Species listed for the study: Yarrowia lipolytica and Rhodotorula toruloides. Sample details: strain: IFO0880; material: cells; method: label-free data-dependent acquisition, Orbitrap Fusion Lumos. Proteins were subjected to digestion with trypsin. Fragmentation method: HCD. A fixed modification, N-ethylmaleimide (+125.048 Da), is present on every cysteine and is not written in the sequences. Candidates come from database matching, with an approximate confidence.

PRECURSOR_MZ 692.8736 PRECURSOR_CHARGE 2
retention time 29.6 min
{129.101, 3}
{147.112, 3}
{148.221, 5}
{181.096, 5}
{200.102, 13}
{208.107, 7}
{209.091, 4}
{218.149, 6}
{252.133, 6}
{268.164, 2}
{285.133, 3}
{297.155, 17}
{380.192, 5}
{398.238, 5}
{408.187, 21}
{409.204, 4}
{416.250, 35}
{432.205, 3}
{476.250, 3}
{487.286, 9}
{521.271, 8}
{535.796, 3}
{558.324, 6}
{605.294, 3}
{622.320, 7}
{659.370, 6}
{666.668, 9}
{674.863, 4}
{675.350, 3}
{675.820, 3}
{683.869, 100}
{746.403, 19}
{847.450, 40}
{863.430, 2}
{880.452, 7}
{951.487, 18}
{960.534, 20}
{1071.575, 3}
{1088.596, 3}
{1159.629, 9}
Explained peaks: 147.11 = y1, 218.15 = y2, 416.25 = y4, 487.29 = y5, 558.32 = y6, 659.37 = y7, 746.40 = y8, 847.45 = y9, 960.53 = y10, 1088.60 = y11, 1159.63 = y12, 297.16 = b3, 129.10 = y1-H2O, 398.24 = y4-H2O, 1071.58 = y11-NH3, 535.80 = y11-H2O++, 208.11 = b2-H2O, 209.09 = b2-NH3, 408.19 = b4-NH3, 521.27 = b5-NH3, 622.32 = b6-NH3, 880.45 = b9-H2O, 951.49 = b10-H2O, 683.87 = precursor-H2O++, 200.10 = internal AQ
Peptide matches: {"QPAQLTSTAAPTAK": "confident, 99%"}
Theoretical neutral mass: 1383.7358 Da
Share of listed intensity explained: 86%
Bond coverage: 11 of 13
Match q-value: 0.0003
Precursor neutral mass: 1383.733 Da
Stretches of unproven order: Q1-P2, P11-T12